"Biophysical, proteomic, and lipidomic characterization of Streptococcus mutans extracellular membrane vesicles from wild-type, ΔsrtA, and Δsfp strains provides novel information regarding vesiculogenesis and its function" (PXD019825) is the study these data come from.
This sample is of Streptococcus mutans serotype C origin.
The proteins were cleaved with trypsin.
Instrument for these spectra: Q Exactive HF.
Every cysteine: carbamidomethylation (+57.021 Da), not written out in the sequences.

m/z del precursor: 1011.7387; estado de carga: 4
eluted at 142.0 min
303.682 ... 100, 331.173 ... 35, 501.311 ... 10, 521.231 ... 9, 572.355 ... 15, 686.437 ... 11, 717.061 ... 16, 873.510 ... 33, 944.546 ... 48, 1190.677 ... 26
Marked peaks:
501.311  y4
873.510  y8
944.546  y9
1190.677  y11
Candidate: LWTQNDDGEQIVYYRADDEQDEAVFVASTIANIVR - 60%; alternatively other - 40%
Neutral mass: 4042.926 Da